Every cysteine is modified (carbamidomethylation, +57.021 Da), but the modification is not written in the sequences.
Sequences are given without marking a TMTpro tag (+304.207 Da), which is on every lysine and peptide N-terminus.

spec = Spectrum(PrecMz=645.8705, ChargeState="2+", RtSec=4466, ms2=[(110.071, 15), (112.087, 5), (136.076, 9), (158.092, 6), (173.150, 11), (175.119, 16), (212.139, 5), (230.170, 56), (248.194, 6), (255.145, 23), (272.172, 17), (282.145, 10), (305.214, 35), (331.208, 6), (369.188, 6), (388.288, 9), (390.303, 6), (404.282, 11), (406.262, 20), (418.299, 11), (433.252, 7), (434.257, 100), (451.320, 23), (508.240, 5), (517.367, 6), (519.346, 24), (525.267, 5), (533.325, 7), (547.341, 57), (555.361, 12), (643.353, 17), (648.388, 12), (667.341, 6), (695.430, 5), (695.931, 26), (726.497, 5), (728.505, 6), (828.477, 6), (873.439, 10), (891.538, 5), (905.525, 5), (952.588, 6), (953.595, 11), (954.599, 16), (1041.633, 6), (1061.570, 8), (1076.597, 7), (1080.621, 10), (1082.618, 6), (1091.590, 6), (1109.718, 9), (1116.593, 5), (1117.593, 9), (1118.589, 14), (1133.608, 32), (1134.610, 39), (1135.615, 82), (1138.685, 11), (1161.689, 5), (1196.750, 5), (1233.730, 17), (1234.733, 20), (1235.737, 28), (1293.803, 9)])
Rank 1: LTELSGNPR (firm)
Modified residues: only the fixed ones
Monoisotopic mass: 1289.7264 Da
Mass error: +0.0 ppm
Matched intensity: 19%
Identified fragments: {"whole tag": 305.214, "b2": 519.346, "y2-NH3": 255.145, "y6": 643.353, "y2": 272.172, "y1": 175.119, "b3": 648.388, "b1": 418.299, "y8": 873.439, "y3-NH3": 369.188, "a1": 390.303, "y1-NH3": 158.092, "b6": 905.525, "Imm-R-NH3": 112.087}
Probable second peptide in the scan: ELPPSPEKK (3+, m/z 646.40): y1 451.320, b2 547.341, b5 828.477, y4 1109.718, y5 1196.750, y6 1293.803

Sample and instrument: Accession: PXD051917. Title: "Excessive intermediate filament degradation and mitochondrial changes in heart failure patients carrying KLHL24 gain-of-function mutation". The specimen is from Homo sapiens. Digestion: trypsin. These are HCD spectra acquired on Orbitrap Exploris 480.